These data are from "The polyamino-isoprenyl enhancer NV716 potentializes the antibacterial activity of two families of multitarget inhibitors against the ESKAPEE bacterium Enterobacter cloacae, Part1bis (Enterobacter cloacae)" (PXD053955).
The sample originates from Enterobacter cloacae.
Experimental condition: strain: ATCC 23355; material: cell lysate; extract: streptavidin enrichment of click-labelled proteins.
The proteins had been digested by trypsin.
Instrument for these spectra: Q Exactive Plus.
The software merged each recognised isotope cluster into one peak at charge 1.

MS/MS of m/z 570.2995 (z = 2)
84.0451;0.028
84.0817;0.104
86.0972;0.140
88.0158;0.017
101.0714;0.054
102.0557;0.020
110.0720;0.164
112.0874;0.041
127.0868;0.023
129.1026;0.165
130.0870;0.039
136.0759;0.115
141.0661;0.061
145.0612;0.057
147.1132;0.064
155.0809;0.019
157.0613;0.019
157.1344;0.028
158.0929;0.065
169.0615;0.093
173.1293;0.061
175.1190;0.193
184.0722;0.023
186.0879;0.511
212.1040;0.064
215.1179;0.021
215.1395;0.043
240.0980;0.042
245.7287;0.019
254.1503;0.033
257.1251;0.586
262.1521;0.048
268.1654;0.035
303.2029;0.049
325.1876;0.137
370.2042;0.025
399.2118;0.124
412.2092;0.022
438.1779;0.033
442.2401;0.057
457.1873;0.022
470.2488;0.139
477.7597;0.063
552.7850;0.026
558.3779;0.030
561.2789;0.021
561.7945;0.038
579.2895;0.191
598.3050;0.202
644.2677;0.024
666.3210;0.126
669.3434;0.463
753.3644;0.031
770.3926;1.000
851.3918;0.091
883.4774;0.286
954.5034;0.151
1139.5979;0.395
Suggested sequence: ANALTAQAHSR
P(correct): 99%
Alternatives: none
Mods: none | Calculated mass: 1138.5843 Da | Mass error: +0.1 ppm | Share of listed intensity explained: 74% | Bonds covered: 9 of 10 | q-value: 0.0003 | Measured neutral mass: 1138.584 Da | Order not fixed by the main ion series: A1-N2
Annotated peaks: 770.3926 = y(7), 257.1251 = b(3), 186.0879 = b(2), 669.3434 = y(6), 1139.5979 = prec, 883.4774 = y(8), 598.3050 = y(5), 175.1190 = y(1), 110.0720 = H immonium, 954.5034 = y(9), 86.0972 = L/I immonium, 470.2488 = y(4), 399.2118 = y(3), 169.0615 = b(2)-NH3, 158.0929 = a(2), 477.7597 = y(9)++, 442.2401 = y(8)++, 101.0714 = Q immonium, 262.1521 = y(2), 215.1395 = internal LT, 240.0980 = b(3)-NH3, 112.0874 = R-NH3 immonium, 561.7945 = prec-NH3++, 753.3644 = y(7)-NH3, 84.0451 = Q-NH3 immonium, 370.2042 = b(4)